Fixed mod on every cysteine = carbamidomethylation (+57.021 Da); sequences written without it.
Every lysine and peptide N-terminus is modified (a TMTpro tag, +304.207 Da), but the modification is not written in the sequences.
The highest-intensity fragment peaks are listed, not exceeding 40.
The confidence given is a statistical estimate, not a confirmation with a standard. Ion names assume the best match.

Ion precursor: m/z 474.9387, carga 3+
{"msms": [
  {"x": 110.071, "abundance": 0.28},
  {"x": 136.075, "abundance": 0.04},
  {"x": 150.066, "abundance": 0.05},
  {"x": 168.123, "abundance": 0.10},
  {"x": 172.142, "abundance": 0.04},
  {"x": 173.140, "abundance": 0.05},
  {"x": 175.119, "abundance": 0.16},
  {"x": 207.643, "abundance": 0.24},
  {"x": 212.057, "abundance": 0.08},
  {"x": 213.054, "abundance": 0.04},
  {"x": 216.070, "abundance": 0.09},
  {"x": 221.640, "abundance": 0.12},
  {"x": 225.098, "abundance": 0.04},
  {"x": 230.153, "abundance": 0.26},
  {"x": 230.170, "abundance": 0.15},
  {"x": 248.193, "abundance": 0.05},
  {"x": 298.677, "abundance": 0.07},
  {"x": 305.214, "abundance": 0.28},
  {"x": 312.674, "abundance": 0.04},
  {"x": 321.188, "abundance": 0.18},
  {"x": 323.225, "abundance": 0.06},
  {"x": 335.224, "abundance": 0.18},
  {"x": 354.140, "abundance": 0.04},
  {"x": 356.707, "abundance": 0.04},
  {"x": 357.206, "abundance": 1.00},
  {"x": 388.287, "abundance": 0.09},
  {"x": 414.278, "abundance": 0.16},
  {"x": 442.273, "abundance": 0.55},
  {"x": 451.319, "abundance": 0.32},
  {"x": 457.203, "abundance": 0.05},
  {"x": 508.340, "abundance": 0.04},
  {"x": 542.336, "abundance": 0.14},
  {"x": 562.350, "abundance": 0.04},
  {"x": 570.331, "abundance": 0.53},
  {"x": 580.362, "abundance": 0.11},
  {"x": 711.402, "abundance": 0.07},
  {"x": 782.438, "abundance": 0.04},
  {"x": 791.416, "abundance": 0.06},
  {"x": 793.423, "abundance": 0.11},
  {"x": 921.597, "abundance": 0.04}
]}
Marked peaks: H immonium 110.07, b1++ 221.64, tag ion 305.21, b3-NH3++ 312.67, b3++ 321.19, b4++ 356.71, a1 414.28, b1 442.27, y1 451.32, a2 542.34, y2-H2O 562.35, b2 570.33, y2 580.36, y3 711.40, y4 782.44
Assignment: HQAAMEK [confident, 99%]
Modified residues: only the fixed ones
Formula: C49[13C]14H105N13[15N]4O17S
Theoretical neutral mass: 1421.7946 Da
Precursor error: -0.2 ppm
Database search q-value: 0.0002
Protein: Serine/threonine-protein kinase TAO1 (Taok1, Q5F2E8)
Protein positions: 518-524
Order not shown by the fragments: none

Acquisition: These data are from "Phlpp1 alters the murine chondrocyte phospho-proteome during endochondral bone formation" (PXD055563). The analysed material came from Mus musculus. Recorded for this sample: material: chondrocytes; extract: total protein (unenriched); fraction: 03. Protease used: trypsin. Recorded on Orbitrap Fusion Lumos.